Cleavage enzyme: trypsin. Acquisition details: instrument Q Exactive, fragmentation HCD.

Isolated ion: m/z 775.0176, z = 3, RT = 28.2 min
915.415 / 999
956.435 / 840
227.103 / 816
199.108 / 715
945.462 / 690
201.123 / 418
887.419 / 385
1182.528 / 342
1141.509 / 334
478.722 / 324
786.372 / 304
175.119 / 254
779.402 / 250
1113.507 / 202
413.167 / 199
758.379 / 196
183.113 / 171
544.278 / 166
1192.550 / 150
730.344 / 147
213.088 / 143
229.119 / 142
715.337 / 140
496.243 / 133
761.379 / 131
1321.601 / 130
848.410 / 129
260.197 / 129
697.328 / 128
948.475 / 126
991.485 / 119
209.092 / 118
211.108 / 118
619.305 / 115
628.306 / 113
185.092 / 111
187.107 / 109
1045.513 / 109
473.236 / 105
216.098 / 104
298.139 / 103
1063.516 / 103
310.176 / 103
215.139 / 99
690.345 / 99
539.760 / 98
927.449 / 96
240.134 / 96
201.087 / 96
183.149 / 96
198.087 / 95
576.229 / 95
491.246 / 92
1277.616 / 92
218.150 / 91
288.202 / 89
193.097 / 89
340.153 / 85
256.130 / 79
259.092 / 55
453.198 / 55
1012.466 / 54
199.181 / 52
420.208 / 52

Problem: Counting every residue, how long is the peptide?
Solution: A total of 21 residues.

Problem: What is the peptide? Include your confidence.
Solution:
1) DRVAGESAEPEPEPEADYYAK [high, 99%]

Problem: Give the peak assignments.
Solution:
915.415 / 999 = b9
956.435 / 840 = y8
227.103 / 816 = ?
199.108 / 715 = ?
945.462 / 690 = ?
201.123 / 418 = y2-NH3
887.419 / 385 = a9
1182.528 / 342 = y10
1141.509 / 334 = b11
478.722 / 324 = y8(2+)
786.372 / 304 = b8
175.119 / 254 = ?
779.402 / 250 = ?
1113.507 / 202 = ?
413.167 / 199 = internal PEAD
758.379 / 196 = a8
183.113 / 171 = ?
544.278 / 166 = y4
1192.550 / 150 = ?
730.344 / 147 = y6
213.088 / 143 = ?
229.119 / 142 = ?
715.337 / 140 = b7
496.243 / 133 = ?
761.379 / 131 = ?
1321.601 / 130 = ?
848.410 / 129 = ?
260.197 / 129 = ?
697.328 / 128 = b7-H2O
948.475 / 126 = ?
991.485 / 119 = ?
209.092 / 118 = ?
211.108 / 118 = ?
619.305 / 115 = ?
628.306 / 113 = b6
185.092 / 111 = ?
187.107 / 109 = ?
1045.513 / 109 = ?
473.236 / 105 = ?
216.098 / 104 = ?
298.139 / 103 = internal AEP
1063.516 / 103 = ?
310.176 / 103 = ?
215.139 / 99 = ?
690.345 / 99 = ?
539.760 / 98 = ?
927.449 / 96 = ?
240.134 / 96 = ?
201.087 / 96 = ?
183.149 / 96 = ?
198.087 / 95 = ?
576.229 / 95 = internal PEADY
491.246 / 92 = ?
1277.616 / 92 = ?
218.150 / 91 = y2
288.202 / 89 = ?
193.097 / 89 = ?
340.153 / 85 = ?
256.130 / 79 = ?
259.092 / 55 = ?
453.198 / 55 = internal EPEP
1012.466 / 54 = b10
199.181 / 52 = ?
420.208 / 52 = ?

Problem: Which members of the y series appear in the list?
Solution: y2, y4, y6, y8 and y10.

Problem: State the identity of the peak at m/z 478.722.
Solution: The ion at m/z 478.722 is y8(2+), corresponding to the last 8 residues (PEADYYAK), charge 2+.

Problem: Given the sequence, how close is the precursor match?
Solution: That is an error of +0.9 ppm, since the calculated m/z is 775.0169.